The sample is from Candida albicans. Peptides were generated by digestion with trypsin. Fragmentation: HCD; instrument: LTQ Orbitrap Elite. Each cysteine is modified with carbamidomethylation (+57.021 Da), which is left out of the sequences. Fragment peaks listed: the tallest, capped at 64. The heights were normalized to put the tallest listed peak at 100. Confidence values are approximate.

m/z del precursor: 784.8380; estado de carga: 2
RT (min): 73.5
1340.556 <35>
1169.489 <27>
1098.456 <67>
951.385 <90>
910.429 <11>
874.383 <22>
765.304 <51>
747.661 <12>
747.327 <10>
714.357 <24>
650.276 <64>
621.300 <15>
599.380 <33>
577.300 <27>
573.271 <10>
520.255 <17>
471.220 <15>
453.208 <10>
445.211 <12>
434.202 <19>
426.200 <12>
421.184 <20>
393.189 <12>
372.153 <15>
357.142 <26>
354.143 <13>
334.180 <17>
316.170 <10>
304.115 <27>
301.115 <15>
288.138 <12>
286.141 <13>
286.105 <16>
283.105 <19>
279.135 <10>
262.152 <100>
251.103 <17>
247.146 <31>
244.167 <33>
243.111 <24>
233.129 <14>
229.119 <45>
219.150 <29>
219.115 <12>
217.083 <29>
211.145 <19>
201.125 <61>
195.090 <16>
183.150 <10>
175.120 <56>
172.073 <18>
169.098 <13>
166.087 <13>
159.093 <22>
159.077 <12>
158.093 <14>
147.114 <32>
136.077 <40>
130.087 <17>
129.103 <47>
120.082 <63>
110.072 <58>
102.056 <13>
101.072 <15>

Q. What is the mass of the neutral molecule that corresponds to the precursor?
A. First m/z − 1.00728, then × 2: 1567.661 Da.

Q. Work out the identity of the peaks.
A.
ion	m/z
y1 +R	175.12
y4 +SGD	434.20
y6 +SE	650.28
y7 +D	765.30
y8 +W	951.39
y9 +F	1098.46
y10 +A	1169.49
y12 +GN	1340.56
b2 +VE	229.12
b3 +G	286.14
b5 +NA	471.22
y1-NH3	158.09
b5-H2O	453.21
a2	201.13
int GNA	243.11
int EGN-H2O	283.11
int SES-H2O	286.11
int EGN	301.12
int SES	304.12
int EGNA	372.15
immonium E	102.06
immonium F	120.08
immonium W	159.09

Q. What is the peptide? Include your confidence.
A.
#1 VEGNAFWDSESGDR (confidence 0.99)

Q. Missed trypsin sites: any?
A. Count: 0.

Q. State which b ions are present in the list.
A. b2, b3 and b5.

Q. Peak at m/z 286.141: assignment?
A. What appears at m/z 286.141 is b3, namely the first 3 residues (VEG), charge 1+.

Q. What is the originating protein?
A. 1,3-beta-glucanosyltransferase PGA4 (PGA4, Q5AJY5), residues 24 to 37.